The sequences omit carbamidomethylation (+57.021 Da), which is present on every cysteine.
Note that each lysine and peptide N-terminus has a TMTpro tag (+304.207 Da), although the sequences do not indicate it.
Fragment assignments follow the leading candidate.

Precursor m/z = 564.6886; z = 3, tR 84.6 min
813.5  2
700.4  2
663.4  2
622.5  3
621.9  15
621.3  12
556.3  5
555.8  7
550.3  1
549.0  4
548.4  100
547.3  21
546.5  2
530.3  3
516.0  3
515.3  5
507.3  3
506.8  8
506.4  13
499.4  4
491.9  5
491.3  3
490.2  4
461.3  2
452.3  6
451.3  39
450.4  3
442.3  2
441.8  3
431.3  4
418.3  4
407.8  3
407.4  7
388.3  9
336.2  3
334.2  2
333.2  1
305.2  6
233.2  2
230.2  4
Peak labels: 451.3: y1 +K; 663.4: y3 +VL; 418.3: b1 +L; 700.4: b4 +PGQ; 813.5: b5 +I; 407.4: b5 2+; 621.3: b9 2+; 547.3: y2-NH3; 506.4: b7-H2O 2+; 452.3: y1 M+1
Best candidate: LPGQISEVLK
Estimated probability: 98%
Modifications: only the fixed ones
Chemical formula: C65[13C]14H136N14[15N]4O21
Share of listed intensity explained: 33%
Cleavages seen: 5 of 9
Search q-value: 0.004
Source protein: Glutamine--fructose-6-phosphate aminotransferase [isomerizing] (glmS, A0A291Q8U9)
Residues: 441-450

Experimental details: Derived from Streptomyces formicae. Experimental condition: material: whole-cell biomass; medium: SFM agar; time: 5 days growth. Protein cleavage by trypsin. MS/MS on Orbitrap Eclipse, fragmentation by CID. Fragment m/z values are accurate only to about 0.5.